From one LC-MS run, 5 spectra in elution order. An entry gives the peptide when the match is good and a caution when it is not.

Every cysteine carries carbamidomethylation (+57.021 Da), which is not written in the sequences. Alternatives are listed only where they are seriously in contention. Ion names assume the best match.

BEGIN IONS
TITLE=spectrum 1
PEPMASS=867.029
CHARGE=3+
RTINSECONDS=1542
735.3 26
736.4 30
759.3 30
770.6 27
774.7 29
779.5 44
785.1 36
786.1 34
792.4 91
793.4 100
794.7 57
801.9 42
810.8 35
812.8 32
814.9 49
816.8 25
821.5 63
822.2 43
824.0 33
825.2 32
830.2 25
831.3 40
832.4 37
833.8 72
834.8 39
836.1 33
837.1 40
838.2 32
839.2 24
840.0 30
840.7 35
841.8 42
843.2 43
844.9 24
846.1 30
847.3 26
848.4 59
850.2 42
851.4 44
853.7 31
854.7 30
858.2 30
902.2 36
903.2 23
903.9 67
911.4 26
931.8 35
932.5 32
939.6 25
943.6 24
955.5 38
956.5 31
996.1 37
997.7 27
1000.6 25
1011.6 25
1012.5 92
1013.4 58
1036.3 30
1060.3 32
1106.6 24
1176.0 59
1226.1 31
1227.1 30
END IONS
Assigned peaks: y(7) at 735.3 | y(8) at 792.4 | b(12)^2 at 793.4 | y(15)^2 at 830.2 | b(6) at 851.4 | y(9) at 955.5 | b(17)^2 at 996.1 | y(10) at 1012.5 | y(10) iso1 at 1013.4
Call: FREEECSCVCDIGYGGAQCATK with an M+2 precursor - 85%
Mods: only the fixed ones
Formula: C104H161N31O39S4
Calculated monoisotopic mass: 2596.0451 Da
Matched intensity: 21%
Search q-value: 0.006
Order not fixed by the main ion series: F1-C6, C8-I12, G16-A17, Q18-K22

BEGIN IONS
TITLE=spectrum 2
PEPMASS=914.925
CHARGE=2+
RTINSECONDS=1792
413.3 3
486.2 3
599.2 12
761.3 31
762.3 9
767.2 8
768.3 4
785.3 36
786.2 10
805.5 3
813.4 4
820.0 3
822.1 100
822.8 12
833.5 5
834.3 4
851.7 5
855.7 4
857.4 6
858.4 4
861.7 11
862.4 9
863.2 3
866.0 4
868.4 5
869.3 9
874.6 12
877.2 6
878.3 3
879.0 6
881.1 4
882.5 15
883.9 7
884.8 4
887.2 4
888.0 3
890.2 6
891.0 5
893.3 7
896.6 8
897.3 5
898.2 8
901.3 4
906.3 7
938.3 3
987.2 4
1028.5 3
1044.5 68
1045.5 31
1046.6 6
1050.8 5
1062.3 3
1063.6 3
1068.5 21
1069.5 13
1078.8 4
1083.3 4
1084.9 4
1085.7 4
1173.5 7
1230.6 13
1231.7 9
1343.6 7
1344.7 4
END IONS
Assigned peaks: b(5) at 486.2 | b(6) at 599.2 | y(7) at 761.3 | y(7) iso1 at 762.3 | b(8)-18 at 767.2 | b(8) at 785.3 | b(8) iso1 at 786.2 | y(16)^2 at 822.1 | y(8)-17 at 857.4 | y(8)-17 iso1 at 858.4 | y(8) at 874.6 | b(9) at 898.2 | y(10) at 1044.5 | y(10) iso1 at 1045.5 | b(11) at 1068.5 | b(11) iso1 at 1069.5 | y(11) at 1173.5 | y(12) at 1230.6 | y(12) iso1 at 1231.7 | y(13) at 1343.6 | y(13) iso1 at 1344.7
Call: GEP[+15.9949]GELGEP[+15.9949]GLP[+15.9949]GEVGMR - 35%

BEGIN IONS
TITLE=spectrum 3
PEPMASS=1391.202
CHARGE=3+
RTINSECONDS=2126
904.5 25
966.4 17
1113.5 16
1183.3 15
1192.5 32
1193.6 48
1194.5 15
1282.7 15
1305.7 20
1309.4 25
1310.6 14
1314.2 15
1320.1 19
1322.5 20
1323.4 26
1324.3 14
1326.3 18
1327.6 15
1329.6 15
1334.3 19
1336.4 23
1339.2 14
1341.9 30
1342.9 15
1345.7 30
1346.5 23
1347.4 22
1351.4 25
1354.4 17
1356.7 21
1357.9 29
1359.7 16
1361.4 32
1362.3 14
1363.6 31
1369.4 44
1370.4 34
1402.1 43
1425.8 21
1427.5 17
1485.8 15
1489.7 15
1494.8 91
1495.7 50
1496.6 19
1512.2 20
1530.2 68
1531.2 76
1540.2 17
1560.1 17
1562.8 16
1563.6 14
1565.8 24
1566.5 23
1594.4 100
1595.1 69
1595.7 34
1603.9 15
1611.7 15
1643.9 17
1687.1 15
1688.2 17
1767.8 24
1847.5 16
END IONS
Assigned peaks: y(14)^2 at 904.5 | y(7) at 966.4 | y(17)^2 at 1113.5 | b(11) at 1183.3 | y(9) at 1192.5 | y(18)^2 at 1193.6 | y(20)^2 at 1322.5 | b(12) at 1369.4 | b(12) iso1 at 1370.4 | y(23)^2 at 1494.8 | y(24)^2 at 1530.2 | y(25)^2 at 1565.8 | y(26)^2 at 1594.4 | y(27)^2 at 1643.9 | y(28)^2 at 1687.1 | y(30)^2 at 1847.5
Call: MDACCCSVGAAWGTEECEECPM[+15.9949]RNTPEYEELCPR with an M+1 precursor - 80%

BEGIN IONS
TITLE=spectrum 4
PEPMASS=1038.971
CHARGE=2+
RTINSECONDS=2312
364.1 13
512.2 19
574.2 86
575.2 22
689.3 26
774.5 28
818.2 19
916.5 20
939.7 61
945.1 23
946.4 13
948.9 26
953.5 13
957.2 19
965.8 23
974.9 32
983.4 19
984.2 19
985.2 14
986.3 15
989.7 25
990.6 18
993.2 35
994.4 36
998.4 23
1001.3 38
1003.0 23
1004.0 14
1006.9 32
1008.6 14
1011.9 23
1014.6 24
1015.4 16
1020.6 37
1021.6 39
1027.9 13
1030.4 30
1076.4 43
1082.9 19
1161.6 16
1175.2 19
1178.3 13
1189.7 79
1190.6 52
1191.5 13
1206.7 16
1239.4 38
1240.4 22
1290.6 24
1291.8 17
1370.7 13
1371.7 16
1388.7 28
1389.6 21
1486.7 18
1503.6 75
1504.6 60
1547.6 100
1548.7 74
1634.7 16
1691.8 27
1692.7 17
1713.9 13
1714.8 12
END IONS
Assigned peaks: y(3) at 364.1 | b(6)-18 at 512.2 | y(5) at 574.2 | y(5) iso1 at 575.2 | y(6) at 689.3 | y(13)^2 at 774.5 | y(8) at 916.5 | y(16)^2 at 939.7 | y(17)^2 at 974.9 | b(10)-18 at 983.4 | b(10) at 1001.3 | y(9) at 1076.4 | b(11) at 1161.6 | y(10) at 1189.7 | y(10) iso1 at 1190.6 | y(11) at 1290.6 | y(11) iso1 at 1291.8 | b(13) at 1388.7 | b(13) iso1 at 1389.6 | b(14)-17 at 1486.7 | b(14) at 1503.6 | b(14) iso1 at 1504.6 | y(13) at 1547.6 | y(13) iso1 at 1548.7 | y(14) at 1634.7 | y(15) at 1691.8 | y(15) iso1 at 1692.7 | b(16) at 1713.9 | b(16) iso1 at 1714.8
Call: GAAWGSPCTLCQVDPICGK - 99%
Mods: only the fixed ones
Formula: C87H137N25O28S3
Calculated monoisotopic mass: 2075.9227 Da
Matched intensity: 58%
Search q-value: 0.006
From protein: Fibrillin-1 (FBN1, P35555)
Residues: 880-898
Order not fixed by the main ion series: G1-A2, P7-C8, Q12-V13, P15-I16, C17-K19

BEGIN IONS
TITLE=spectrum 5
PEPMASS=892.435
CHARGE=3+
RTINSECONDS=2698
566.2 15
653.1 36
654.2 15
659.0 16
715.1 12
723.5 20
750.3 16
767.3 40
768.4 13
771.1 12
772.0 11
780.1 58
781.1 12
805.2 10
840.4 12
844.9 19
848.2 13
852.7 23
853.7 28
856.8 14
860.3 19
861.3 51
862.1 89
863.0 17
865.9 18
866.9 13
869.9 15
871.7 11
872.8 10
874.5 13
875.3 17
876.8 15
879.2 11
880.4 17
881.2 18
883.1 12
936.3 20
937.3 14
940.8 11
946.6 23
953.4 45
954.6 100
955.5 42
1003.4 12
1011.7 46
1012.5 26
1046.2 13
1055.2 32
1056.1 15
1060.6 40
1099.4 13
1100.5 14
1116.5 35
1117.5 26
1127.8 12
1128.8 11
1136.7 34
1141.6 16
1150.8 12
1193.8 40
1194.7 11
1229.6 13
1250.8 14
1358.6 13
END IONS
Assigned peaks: y(4) at 566.2 | y(5) at 653.1 | y(5) iso1 at 654.2 | y(6)-17 at 750.3 | y(6) at 767.3 | y(6) iso1 at 768.4 | b(15)^2 at 862.1 | y(7) at 953.4 | y(8)-17 at 1099.4 | y(8) at 1116.5 | b(20)^2 at 1193.8 | y(9) at 1229.6 | y(10) at 1358.6
Call: NIITHAPNLDN[+0.9840]IELYWNSYNNR - 75% or NIITHAPN[+0.9840]LDNIELYWNSYNNR - 10%
The doubt is over which residue is modified.
From protein: Protein NDRG2 (NDRG2, Q9UN36)
Residues: 219-240

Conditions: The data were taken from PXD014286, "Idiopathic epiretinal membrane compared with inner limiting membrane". Organism(s): Homo sapiens. Sample details: material: epiretinal membrane; clinical group: idiopathic epiretinal membrane. The protease used was trypsin. The spectra come from Orbitrap Fusion, and fragmentation was by CID. Expect fragment mass errors of up to 0.5 m/z.